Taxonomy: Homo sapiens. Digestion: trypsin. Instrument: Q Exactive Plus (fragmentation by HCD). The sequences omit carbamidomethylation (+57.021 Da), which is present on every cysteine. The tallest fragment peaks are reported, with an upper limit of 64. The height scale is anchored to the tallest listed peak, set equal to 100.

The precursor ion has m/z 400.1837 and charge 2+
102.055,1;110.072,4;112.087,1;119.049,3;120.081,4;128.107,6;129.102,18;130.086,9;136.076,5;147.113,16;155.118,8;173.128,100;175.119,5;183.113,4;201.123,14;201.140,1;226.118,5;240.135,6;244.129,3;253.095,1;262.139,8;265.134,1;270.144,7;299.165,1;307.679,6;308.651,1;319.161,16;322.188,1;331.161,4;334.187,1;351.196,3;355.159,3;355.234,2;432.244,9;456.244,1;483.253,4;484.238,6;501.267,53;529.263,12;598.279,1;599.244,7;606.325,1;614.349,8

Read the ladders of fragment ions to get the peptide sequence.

Converting the precursor at m/z 400.1837 (2+) to neutral mass gives 798.353 Da.

y ladder (C-terminus first), start = water + proton (19.018):
y1 147.113: +128.095 = K
y2 262.139: +115.026 = D
y3 319.161: +57.022 = G
y4 432.244: +113.083 = L/I
y5 599.244: +167.000 = S(+79.97)
Difference between MH+ and the last y ion: 200.12 = a mass that would fit L/I + S, or T + V

The steps fix [200.12]S[Phospho]LGDK, where a mass stands for residues that they leave open. Any L could be I.

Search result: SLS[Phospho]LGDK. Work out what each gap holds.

SL weighs 200.116, for the gap of 200.12.
Its calculated mass is 798.352 Da, and the precursor gives 798.353.

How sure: high, 99%
Matched peaks: 173.128: a2 | 501.267: y5-H3PO4 | 129.102: y1-H2O | 319.161: y3 | 147.113: y1 | 201.123: b2 | 432.244: y4 | 130.086: y1-NH3 | 614.349: y6-H3PO4 | 262.139: y2 | 599.244: y5 | 270.144: b3-H3PO4 | 307.679: y6-H3PO4²⁺ | 183.113: b2-H2O | 351.196: precursor-H3PO4²⁺ | 244.129: y2-H2O